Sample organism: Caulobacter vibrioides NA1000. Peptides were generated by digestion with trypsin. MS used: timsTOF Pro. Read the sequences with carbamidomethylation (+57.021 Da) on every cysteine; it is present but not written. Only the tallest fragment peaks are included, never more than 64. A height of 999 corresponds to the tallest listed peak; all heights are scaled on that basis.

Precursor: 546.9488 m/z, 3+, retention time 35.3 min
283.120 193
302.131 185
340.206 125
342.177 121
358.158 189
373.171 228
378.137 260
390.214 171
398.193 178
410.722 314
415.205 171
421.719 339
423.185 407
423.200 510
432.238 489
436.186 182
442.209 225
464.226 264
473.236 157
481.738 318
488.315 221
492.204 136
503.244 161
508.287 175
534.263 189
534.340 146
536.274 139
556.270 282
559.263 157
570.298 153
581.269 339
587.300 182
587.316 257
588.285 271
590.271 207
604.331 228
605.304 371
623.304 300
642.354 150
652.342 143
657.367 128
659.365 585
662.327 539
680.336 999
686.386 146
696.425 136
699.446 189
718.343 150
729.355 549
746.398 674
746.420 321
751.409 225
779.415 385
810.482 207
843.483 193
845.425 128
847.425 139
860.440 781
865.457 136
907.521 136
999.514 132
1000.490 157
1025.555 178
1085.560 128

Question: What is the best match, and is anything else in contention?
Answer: HAVDLSGVNSINWAR
Assignment confidence: 0.99

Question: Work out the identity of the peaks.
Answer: y3 (432.238), y5 (659.365), y6 (746.398), y7 (860.440), b4 (423.200), b5 (536.274), b6 (623.304), b7 (680.336), b8 (779.415), b8(2+) (390.214), y3-17 (415.205), y6-17 (729.355), y7-18(2+) (421.719), y9-17 (999.514), y10-18 (1085.560), b6-18 (605.304), b7-18 (662.327), b10-18(2+) (481.738), a5 (508.287), a7 (652.342), a8 (751.409), internal DLSG (373.171)